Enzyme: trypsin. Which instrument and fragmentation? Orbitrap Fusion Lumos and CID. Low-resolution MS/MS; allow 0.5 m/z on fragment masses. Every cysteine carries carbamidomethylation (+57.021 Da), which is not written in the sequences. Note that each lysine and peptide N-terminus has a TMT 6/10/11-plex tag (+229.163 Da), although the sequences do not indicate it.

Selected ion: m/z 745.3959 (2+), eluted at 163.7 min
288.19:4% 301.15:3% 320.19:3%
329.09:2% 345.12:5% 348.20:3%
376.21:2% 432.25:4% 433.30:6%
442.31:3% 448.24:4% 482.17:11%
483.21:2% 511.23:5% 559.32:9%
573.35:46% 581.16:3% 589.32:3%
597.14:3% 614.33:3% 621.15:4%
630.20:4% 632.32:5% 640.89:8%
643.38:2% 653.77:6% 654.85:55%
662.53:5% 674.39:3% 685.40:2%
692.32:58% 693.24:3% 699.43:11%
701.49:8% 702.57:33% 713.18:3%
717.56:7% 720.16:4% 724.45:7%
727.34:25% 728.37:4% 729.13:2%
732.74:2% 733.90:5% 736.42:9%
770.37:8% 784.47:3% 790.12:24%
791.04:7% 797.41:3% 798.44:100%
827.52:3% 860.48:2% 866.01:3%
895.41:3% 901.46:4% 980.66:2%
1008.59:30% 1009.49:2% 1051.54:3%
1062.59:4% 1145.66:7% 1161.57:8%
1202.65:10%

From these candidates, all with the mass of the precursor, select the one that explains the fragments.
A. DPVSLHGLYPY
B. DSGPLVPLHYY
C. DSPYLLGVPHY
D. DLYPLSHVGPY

Chosen: B (DSGPLVPLHYY).

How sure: near certain, 98%
Peak labels: y3 482.17, y5 692.32, b2 432.25, b5 699.43, b6 798.44, b7 895.41, b8 1008.59, b10++ 654.85, y10++ or b9++ 573.35, p-H2O++ 736.42, y3 13C 483.21, y5 13C 693.24, b8 13C 1009.49